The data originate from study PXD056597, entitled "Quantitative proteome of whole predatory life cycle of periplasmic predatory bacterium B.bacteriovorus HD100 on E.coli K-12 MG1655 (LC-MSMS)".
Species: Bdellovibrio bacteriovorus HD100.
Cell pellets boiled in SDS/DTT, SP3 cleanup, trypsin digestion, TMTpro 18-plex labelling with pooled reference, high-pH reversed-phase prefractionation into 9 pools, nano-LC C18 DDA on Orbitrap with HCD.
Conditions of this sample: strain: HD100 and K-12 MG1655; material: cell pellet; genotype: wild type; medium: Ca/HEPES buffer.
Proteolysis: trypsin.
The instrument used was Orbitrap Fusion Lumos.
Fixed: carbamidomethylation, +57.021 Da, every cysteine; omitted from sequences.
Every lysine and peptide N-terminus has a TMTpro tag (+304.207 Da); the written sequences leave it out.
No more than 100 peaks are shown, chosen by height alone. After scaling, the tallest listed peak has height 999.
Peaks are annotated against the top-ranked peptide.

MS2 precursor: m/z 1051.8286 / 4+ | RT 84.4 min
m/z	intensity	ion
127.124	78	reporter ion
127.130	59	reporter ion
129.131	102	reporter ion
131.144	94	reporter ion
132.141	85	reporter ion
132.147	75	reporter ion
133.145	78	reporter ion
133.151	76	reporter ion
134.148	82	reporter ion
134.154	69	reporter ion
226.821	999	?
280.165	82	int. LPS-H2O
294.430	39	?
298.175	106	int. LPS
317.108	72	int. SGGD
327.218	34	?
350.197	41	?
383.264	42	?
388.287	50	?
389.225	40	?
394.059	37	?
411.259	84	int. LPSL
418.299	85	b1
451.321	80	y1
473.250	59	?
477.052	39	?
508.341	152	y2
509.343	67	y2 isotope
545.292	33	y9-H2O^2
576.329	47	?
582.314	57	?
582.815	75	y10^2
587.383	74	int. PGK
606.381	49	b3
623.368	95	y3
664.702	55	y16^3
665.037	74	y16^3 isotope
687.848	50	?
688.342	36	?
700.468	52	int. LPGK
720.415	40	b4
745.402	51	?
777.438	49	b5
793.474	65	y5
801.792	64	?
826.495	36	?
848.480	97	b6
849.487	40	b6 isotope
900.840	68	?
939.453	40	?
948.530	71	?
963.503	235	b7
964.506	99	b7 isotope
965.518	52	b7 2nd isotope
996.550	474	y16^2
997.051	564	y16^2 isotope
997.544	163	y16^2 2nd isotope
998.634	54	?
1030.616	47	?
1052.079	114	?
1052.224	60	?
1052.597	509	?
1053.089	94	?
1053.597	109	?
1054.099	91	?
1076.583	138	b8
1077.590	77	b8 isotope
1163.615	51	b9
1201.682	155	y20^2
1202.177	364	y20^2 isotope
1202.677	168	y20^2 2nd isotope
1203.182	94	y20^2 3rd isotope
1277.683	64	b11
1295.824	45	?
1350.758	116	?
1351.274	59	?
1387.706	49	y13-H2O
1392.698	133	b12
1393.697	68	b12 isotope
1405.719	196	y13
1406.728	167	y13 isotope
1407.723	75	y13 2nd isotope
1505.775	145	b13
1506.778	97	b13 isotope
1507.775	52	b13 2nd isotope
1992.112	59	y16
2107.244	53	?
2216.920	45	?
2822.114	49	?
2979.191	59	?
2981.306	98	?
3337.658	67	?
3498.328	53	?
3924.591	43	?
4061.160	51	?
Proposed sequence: LSTNGADLSGGDLPSLPSILPGKPGSGGAGEAVDGK, confident, 99%
Molecular formula: C164[13C]21H306N42[15N]6O61
Calculated mass: 4203.2845 Da
Mass error: +0.2 ppm
Intensity explained: 62%
Bonds covered: 19 of 35
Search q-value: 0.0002
Neutral mass: 4203.285 Da
Order not shown by the fragments: S2-T3, P14-L16, P17-L20, P21-K23, P24-S26, G27-E31, A32-V33